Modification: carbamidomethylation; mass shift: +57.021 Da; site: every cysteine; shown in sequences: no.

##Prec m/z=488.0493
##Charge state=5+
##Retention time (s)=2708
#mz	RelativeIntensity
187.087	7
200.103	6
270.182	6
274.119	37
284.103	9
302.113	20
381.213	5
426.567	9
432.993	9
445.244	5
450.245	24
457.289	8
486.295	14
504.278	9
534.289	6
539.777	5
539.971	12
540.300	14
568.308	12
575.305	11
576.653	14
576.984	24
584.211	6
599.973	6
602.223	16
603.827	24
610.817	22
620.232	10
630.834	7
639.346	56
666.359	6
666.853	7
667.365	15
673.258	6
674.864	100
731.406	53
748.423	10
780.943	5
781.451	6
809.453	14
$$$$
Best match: DWSSGSAQGVIAAAQHRQEGPRK (near certain, 99%)
PTMs: none
Monoisotopic mass: 2435.2054 Da
Intensity explained: 71%
Cleavages seen: 11 of 22
Measured neutral mass: 2435.210 Da
Stretches of unproven order: D1-W2, S3-S6, A7-Q8, H16-E19, G20-K23
Annotation: 457.29 (y4), 504.28 (y8^2+), 568.31 (y9^2+), 603.83 (y10^2+), 639.35 (y11^2+), 426.57 (y11^3+), 674.86 (y12^2+), 450.25 (y12^3+), 731.41 (y13^2+), 780.94 (y14^2+), 809.45 (y15^2+), 539.97 (y15^3+), 302.11 (b2), 620.23 (b6), 630.83 (y11-NH3^2+), 284.10 (b2-H2O), 602.22 (b6-H2O), 673.26 (b7-H2O), 274.12 (a2), 200.10 (internal AQ), 270.18 (internal GVI), 781.45 (y14^2+ iso1)

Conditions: Organism: Homo sapiens. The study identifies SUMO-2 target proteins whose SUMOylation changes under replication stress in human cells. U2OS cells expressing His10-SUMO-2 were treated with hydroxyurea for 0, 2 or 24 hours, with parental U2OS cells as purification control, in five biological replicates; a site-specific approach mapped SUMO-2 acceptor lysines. Experimental condition: strain: U2OS; treatment: untreated; time: 0 h; extract: His10-SUMO-2 conjugate purification (denaturing). The digest was prepared with trypsin. Acquired with HCD fragmentation.